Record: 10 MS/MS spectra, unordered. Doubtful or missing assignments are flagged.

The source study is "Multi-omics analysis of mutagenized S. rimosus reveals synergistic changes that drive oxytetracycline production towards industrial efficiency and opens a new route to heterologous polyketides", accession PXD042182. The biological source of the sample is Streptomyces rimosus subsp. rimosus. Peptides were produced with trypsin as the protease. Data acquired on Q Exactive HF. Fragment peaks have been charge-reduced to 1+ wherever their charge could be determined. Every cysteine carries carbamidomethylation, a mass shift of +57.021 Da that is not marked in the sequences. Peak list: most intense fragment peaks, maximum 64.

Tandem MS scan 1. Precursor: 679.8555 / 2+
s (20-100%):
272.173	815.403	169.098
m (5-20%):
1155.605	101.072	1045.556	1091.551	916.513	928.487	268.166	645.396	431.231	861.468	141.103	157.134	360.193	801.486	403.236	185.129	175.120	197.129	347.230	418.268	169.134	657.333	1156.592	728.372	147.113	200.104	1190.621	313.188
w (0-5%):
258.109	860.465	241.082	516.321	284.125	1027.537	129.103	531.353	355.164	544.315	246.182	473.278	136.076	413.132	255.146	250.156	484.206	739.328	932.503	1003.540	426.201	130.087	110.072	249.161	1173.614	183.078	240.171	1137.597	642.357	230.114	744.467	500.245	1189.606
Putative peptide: APVYISAGVNDPR [99%]
Mods: none
Intensity explained: 56%
Bond coverage: 8 of 12
Observed mass: 1357.696 Da
Fragment assignments: 272.173 y2; 815.403 y8; 169.098 b2; 1091.551 y10; 928.487 y9; 268.166 b3; 431.231 b4; 141.103 a2; 360.193 internal PVY; 403.236 a4; 175.120 y1; 197.129 internal PV; 169.134 internal PV-28; 657.333 y6; 728.372 y7; 1190.621 y11; 516.321 a5; 544.315 b5; 473.278 internal PVYI; 136.076 Imm-Y; 255.146 y2-17; 250.156 b3-18; 426.201 internal VNDP; 240.171 a3

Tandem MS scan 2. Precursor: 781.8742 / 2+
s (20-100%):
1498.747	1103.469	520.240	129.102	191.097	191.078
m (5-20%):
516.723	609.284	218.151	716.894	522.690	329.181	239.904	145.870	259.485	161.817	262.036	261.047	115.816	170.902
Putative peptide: RYNEGM(ox)HQAIEAK [90%]
Mods: oxidation on M6
Intensity explained: 31%
Bond coverage: 3 of 12
Observed mass: 1561.734 Da
Fragment assignments: 1103.469 b9; 129.102 y1-18; 516.723 b8^2; 218.151 y2; 329.181 y3-18

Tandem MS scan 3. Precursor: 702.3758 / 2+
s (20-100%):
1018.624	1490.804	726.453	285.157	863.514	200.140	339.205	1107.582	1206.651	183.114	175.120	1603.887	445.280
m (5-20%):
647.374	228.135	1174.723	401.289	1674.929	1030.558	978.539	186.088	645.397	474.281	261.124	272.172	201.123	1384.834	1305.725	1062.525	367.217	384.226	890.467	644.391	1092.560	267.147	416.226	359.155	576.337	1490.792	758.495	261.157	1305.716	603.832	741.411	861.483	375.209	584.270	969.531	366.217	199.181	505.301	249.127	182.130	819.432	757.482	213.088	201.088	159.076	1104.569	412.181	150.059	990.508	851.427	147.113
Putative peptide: VTVDVAGEMLELK [90%]
Mods: none
Intensity explained: 7%
Bond coverage: 5 of 12
Observed mass: 1402.737 Da
Fragment assignments: 183.114 b2-18; 201.123 b2; 890.467 y8; 819.432 y7; 1104.569 y10; 147.113 y1

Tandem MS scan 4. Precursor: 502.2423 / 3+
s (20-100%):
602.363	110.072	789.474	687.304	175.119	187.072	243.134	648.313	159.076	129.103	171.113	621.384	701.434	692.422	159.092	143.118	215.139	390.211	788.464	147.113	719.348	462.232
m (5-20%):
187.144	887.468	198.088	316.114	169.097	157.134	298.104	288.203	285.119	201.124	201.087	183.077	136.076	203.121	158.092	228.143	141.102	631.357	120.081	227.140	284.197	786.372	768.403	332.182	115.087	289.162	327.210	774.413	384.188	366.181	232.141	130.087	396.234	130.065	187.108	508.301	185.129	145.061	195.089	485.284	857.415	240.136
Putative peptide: RTGQEDVAWTEGR [99%]
Mods: none
Intensity explained: 18%
Bond coverage: 7 of 12
Observed mass: 1503.705 Da
Fragment assignments: 687.304 b6; 175.119 y1; 648.313 y5; 159.092 Imm-W; 719.348 y6; 462.232 y4; 158.092 b3^2; 786.372 b7; 232.141 y2; 857.415 b8

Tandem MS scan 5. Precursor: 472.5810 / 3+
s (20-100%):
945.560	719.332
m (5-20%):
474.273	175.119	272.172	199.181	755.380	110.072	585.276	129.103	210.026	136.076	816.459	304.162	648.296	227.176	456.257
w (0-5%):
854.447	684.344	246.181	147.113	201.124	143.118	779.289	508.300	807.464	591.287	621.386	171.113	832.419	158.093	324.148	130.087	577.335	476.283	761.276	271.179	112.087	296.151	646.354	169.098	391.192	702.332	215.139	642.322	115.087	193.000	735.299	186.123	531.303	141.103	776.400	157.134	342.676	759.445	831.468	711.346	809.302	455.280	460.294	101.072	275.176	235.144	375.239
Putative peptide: DIRPDGGQTTTVR [90%]
Mods: none
Intensity explained: 9%
Bond coverage: 5 of 12
Observed mass: 1414.721 Da
Fragment assignments: 175.119 y1; 201.124 a2; 158.093 y1-17; 577.335 y5; 476.283 y4; 112.087 Imm-R-17; 711.346 b7; 101.072 Imm-Q; 375.239 y3

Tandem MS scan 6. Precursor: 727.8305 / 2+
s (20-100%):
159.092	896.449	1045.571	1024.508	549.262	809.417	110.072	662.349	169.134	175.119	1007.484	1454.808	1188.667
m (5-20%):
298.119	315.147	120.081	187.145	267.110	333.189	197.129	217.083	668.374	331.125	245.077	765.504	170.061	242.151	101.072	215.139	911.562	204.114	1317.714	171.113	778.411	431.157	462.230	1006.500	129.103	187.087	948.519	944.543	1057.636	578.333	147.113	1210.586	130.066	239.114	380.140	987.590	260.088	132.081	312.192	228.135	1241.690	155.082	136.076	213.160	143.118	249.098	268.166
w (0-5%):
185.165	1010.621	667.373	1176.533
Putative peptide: DEWQSFLSEGTR [99%]
Mods: none
Intensity explained: 49%
Bond coverage: 9 of 11
Observed mass: 1453.646 Da
Fragment assignments: 159.092 Imm-W; 896.449 y8; 1024.508 y9; 549.262 y5; 809.417 y7; 662.349 y6; 175.119 y1; 1007.484 y9-17; 315.147 internal WQ; 120.081 Imm-F; 333.189 y3; 217.083 a2; 245.077 b2; 101.072 Imm-Q; 431.157 b3; 462.230 y4; 1006.500 y9-18; 1210.586 y10

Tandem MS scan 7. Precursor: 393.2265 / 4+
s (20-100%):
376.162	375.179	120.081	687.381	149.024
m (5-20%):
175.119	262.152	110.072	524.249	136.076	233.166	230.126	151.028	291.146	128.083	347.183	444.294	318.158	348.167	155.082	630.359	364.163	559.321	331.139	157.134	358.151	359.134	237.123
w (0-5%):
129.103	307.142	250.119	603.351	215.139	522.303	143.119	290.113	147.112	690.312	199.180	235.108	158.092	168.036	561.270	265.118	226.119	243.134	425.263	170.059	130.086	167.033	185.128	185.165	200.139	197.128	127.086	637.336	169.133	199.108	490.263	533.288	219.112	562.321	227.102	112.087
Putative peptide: LEIPGTGLAGVHHLR [90%]
Mods: none
Intensity explained: 11%
Bond coverage: 5 of 14
Observed mass: 1568.877 Da
Fragment assignments: 175.119 y1; 110.072 Imm-H; 559.321 y11^2; 215.139 a2; 158.092 y1-17; 243.134 b2; 425.263 y3; 562.321 y4; 112.087 Imm-R-17

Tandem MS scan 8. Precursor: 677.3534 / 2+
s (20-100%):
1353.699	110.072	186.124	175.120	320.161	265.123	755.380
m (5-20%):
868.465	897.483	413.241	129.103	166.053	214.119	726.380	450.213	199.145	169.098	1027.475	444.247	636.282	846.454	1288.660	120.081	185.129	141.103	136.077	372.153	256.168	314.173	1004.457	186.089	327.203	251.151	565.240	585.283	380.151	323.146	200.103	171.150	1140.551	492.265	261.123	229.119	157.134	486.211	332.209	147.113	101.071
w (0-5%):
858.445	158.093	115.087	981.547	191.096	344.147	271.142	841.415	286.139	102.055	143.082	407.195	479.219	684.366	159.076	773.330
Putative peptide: LAGEHAELVMAGR [70%]; else ADGQILGLAHSDR selected as M+1 [15%]
More than one peptide fits the precursor and some of the fragments.
Observed mass: 1352.692 Da
Fragment assignments (first sequence): 1353.699 prec; 110.072 Imm-H; 175.120 y1; 846.454 y8; 185.129 b2; 492.265 y9^2; 157.134 a2; 158.093 y1-17; 102.055 Imm-E

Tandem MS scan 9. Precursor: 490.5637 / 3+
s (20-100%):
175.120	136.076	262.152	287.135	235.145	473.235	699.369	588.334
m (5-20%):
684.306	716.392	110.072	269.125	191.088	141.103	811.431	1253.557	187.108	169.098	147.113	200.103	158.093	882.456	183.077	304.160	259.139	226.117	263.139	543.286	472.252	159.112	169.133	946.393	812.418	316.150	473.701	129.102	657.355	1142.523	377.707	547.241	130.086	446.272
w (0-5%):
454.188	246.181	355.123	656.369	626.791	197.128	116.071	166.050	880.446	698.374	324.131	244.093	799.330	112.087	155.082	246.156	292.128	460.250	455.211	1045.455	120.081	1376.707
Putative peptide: AQQPVFDHNEER [99%]
Mods: none
Intensity explained: 37%
Bond coverage: 9 of 11
Observed mass: 1468.669 Da
Fragment assignments: 175.120 y1; 287.135 y2-17; 684.306 y5; 110.072 Imm-H; 1253.557 y10-17; 200.103 b2; 158.093 y1-17; 183.077 b2-17; 304.160 y2; 472.252 internal QPVF; 946.393 y7; 473.701 y7^2; 1142.523 y9; 547.241 y4; 626.791 y10-18^2; 799.330 y6; 112.087 Imm-R-17; 1045.455 y8; 120.081 Imm-F

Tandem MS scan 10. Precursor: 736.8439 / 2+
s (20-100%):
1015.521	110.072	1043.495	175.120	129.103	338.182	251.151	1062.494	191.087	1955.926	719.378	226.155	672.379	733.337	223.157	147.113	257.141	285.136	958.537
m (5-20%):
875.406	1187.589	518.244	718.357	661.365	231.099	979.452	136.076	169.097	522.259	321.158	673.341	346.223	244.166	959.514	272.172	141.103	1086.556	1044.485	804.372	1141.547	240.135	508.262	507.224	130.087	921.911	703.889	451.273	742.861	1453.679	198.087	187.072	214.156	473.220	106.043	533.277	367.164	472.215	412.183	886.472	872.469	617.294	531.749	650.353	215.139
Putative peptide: GDVSAPAAAGSAPMDR [90%]
Mods: none
Intensity explained: 19%
Bond coverage: 6 of 15
Observed mass: 1471.673 Da
Fragment assignments: 1043.495 y11; 175.120 y1; 733.337 y7; 875.406 y9; 518.244 y4; 522.259 y11^2; 804.372 y8; 412.183 b5-18